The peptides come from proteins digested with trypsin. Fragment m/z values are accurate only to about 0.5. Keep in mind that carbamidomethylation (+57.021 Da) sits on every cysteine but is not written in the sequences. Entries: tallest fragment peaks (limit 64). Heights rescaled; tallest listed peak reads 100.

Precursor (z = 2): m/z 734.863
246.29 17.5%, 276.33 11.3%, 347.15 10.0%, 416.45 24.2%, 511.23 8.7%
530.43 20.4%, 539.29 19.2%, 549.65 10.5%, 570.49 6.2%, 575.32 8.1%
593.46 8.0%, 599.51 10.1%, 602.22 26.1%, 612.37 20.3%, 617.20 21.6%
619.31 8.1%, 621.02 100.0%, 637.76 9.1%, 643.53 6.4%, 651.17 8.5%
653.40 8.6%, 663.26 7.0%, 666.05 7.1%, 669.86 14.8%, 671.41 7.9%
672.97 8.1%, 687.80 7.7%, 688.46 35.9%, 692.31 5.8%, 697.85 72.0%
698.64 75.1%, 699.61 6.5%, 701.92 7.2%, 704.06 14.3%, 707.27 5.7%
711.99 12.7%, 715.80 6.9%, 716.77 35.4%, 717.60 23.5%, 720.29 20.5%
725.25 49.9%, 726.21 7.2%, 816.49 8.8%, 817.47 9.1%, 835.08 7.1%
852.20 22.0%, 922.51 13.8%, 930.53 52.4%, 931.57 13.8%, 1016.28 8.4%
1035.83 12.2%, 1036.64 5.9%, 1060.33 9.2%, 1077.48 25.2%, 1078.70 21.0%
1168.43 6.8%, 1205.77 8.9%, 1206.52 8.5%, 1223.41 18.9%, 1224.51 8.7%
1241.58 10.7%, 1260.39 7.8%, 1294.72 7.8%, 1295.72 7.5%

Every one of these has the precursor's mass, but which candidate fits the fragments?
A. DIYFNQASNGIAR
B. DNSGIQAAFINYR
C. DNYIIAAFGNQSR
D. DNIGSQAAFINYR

Which one? A, DIYFNQASNGIAR. Looking at matched b and y ions, we get 14 for A, 2 for B, 3 for C and 2 for D.

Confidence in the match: 99%
Peak assignments:
246.29,y2
416.45,y4
511.23,a4
530.43,y5
539.29,b4
617.20,y6
621.02,y11(2+)
653.40,b5
671.41,y7-NH3
688.46,y7
816.49,y8
922.51,b8-NH3
930.53,y9
931.57,y9 M+1
1077.48,y10
1294.72,b12
1295.72,b12 M+1